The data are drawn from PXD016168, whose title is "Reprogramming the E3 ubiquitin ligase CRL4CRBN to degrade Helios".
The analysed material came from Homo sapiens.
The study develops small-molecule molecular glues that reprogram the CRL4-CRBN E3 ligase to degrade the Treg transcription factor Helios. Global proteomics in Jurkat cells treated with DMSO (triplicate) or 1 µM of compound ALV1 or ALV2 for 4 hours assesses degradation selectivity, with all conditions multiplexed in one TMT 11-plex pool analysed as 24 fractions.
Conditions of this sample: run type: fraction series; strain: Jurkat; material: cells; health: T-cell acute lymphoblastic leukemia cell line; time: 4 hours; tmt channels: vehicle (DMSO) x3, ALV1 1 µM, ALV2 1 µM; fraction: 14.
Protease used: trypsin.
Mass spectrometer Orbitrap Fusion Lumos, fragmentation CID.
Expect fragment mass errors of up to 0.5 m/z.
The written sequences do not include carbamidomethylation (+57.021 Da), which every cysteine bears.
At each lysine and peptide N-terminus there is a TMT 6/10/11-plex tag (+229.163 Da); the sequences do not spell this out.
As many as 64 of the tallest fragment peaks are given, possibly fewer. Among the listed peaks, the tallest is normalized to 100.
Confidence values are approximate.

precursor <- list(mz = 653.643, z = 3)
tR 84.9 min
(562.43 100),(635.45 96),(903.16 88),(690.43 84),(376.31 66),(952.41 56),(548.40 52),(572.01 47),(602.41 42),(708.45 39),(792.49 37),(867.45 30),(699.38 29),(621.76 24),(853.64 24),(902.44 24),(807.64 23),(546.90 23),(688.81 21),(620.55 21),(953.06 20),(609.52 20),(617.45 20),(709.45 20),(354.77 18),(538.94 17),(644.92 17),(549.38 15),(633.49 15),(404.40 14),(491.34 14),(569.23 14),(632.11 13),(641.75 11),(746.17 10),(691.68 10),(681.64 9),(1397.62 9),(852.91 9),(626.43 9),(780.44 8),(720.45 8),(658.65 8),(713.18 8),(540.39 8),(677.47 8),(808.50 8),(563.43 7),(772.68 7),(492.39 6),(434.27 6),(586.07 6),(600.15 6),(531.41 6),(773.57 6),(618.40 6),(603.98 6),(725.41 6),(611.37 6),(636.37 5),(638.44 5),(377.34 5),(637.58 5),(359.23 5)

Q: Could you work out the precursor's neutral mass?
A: The m/z less the proton mass (1.00728), all multiplied by 3, is 1957.907 Da.

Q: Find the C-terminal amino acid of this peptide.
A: Residue: lysine (K).

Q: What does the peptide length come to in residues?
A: It has 12 residues.

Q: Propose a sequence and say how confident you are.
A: EFCNSPDCSAWK
How sure: firm, 99%

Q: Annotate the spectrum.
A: 359.23: b1 | 376.31: y1 | 377.34: y1 isotope | 434.27: b5^2+ | 531.41: b7-H2O^2+ | 540.39: b7^2+ | 546.90: y7^2+ | 562.43: y2 | 563.43: y2 isotope | 611.37: b8-H2O^2+ | 620.55: b8^2+ | 633.49: y3 | 690.43: b10-H2O^2+ | 699.38: b10^2+ | 720.45: y4 | 780.44: b4 | 792.49: b11^2+ | 867.45: b5 | 1397.62: b10